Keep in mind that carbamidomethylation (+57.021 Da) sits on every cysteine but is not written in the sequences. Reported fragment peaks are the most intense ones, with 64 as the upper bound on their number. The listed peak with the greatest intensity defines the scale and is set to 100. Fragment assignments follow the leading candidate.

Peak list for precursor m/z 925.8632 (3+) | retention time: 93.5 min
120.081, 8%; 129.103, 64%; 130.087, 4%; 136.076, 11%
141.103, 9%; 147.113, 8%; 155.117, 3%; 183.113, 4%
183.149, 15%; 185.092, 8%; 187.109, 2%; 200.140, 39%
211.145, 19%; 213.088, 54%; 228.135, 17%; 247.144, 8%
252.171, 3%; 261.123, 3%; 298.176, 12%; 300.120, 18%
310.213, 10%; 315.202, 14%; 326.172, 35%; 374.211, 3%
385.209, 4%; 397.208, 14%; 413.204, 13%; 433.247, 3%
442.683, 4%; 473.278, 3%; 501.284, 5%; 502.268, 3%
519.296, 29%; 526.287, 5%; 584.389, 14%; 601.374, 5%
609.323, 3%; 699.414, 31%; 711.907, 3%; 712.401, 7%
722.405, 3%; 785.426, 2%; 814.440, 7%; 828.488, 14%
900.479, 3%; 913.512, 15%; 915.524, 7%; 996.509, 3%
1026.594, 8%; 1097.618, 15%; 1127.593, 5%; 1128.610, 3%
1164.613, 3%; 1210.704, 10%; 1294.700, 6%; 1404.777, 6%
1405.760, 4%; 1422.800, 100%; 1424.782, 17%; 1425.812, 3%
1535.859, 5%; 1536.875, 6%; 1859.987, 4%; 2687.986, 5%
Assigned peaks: 147.113 is y1 +K, 315.202 is y3 +PA, 584.389 is y5 +RI, 699.414 is y6 +D, 814.440 is y7 +D, 913.512 is y8 +V, 1026.594 is y9 +I, 1097.618 is y10 +A, 1210.704 is y11 +I, 1422.800 is y13 +PD, 711.907 is y13^2, 1535.859 is y14 +I, 228.135 is b2 +NI, 519.296 is b4 +KY, 828.488 is b7 +PLV, 915.524 is b8 +S, 1127.593 is b10 +PD, 129.103 is y1-18, 130.087 is y1-17, 298.176 is y3-17, 1404.777 is y13-18, 1405.760 is y13-17, 501.284 is b4-18, 502.268 is b4-17, 712.401 is b6-17, 200.140 is a2, 183.149 is internal-PL-28, 185.092 is internal-SP, 187.109 is internal-VS, 211.145 is internal-PL, 213.088 is internal-PD, 261.123 is internal-YP, 300.120 is internal-SPD, 310.213 is internal-PLV, 326.172 is internal-PDI, 397.208 is internal-PDIA, 413.204 is internal-SPDI, 473.278 is internal-YPLV, 609.323 is internal-PLVSPD, 136.076 is Y immonium, 1536.875 is y14 iso1
Peptide matches:
#1 NIKYPLVSPDIIPDIAIVDDRIPAK (0.99)
Mods: none; Elemental formula: C128H211N31O37; Mass error: +3.4 ppm; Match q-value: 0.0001; Residues the ladder does not order: N1-I2, K3-Y4, P5-V7, P9-D10, P13-D14, R21-I22, P23-A24

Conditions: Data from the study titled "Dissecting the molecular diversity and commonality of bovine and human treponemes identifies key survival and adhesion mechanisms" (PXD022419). Conditions of this sample: organism: Treponema sp. T19; material: cell pellet. Cleavage enzyme: trypsin. Measurements were performed with Q Exactive as the instrument.